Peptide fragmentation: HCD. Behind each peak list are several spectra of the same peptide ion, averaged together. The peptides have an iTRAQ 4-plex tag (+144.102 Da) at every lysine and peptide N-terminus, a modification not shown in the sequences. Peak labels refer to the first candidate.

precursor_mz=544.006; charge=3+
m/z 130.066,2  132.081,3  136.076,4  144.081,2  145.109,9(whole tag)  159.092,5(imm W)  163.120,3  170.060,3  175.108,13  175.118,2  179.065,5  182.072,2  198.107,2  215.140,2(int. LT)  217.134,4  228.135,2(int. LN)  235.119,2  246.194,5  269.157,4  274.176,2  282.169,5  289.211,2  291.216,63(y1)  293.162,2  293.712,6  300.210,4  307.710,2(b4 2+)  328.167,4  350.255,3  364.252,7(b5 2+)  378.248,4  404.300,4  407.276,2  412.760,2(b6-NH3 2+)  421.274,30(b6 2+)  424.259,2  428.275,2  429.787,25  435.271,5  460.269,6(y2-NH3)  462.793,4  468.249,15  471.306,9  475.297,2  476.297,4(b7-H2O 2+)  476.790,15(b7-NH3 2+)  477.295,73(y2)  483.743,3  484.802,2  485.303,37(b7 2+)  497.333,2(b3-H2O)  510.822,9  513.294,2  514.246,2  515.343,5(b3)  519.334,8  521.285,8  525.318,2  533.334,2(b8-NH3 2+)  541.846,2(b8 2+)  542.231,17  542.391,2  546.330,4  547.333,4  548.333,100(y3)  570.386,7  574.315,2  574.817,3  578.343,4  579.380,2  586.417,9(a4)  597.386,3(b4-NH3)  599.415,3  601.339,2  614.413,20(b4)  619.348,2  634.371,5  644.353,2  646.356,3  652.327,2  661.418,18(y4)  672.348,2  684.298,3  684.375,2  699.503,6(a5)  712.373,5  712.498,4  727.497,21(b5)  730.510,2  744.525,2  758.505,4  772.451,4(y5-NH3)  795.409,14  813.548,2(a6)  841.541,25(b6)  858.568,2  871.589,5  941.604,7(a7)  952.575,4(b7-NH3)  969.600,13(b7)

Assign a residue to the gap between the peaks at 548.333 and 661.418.
The peaks are 113.085 apart, matching leucine or isoleucine (L/I) with residue mass 113.084.

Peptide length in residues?
The peptide has 11 residues.

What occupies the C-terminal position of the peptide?
K (lysine).

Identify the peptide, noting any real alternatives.
#1 RLTVLNQIAWK: very strong

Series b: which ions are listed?
b3, b4, b5, b6, b7 and b8.

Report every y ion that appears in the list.
y1, y2, y3 and y4.

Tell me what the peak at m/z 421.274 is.
The m/z 421.274 peak is b6 2+, meaning the first 6 residues (RLTVLN), charge 2+.